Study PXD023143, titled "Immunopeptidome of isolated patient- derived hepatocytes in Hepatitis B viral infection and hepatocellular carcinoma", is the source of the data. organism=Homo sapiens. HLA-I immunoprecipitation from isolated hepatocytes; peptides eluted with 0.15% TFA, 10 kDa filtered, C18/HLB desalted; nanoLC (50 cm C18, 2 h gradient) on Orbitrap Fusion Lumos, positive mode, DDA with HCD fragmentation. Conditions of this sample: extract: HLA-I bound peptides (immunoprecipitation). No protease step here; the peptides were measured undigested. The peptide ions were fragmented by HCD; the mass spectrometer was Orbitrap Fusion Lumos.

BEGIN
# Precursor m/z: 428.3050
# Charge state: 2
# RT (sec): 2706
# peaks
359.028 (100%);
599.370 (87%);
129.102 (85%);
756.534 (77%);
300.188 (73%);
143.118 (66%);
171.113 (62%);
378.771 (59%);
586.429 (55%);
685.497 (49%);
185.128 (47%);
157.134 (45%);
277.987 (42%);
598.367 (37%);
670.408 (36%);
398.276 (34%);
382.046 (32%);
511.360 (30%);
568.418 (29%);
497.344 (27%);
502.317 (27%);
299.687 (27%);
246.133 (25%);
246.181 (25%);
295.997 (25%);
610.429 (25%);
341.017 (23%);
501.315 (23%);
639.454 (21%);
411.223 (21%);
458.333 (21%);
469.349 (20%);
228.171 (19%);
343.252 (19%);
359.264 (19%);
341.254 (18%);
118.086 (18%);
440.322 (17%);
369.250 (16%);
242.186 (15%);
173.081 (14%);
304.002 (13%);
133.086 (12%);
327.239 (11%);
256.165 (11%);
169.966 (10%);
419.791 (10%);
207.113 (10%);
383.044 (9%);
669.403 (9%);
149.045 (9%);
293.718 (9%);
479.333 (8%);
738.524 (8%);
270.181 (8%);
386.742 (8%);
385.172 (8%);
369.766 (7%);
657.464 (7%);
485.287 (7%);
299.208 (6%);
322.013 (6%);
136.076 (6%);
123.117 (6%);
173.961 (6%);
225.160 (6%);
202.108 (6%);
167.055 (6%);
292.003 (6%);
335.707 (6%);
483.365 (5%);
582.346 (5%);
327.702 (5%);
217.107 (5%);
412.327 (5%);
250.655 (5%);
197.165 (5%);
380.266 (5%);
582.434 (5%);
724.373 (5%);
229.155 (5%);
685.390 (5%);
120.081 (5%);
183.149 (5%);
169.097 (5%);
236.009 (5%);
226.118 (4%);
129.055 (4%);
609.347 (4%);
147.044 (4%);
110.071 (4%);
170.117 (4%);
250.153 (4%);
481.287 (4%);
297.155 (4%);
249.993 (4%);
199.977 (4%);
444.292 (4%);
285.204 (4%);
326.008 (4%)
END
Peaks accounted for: y7 at 756.534, a2 at 143.118, b2 at 171.113, y7++ at 378.771, y5 at 586.429, y6 at 685.497, b4 at 398.276, b5 at 497.344, y2 at 246.181, b6 at 610.429, y4 at 458.333, a5 at 469.349, y2-H2O at 228.171, y6++ at 343.252, y3 at 359.264, y3-H2O at 341.254, y1 at 118.086, y4-H2O at 440.322, a3 at 242.186, int VKV at 327.239, parent-NH3++ at 419.791, y5++ at 293.718, b5-H2O at 479.333, b7 at 738.524, b3 at 270.181, b7++ at 369.766, int AVK at 299.208, b4-H2O at 380.266, a6 at 582.434, y2-NH3 at 229.155, y5-NH3++ at 285.204
Possible peptides: {"VAVKVLKV": "very strong, 99%"}
Error: +0.1 ppm
Cleavages seen: 7 of 7
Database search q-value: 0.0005
Species: Homo sapiens
Order taken from the database: none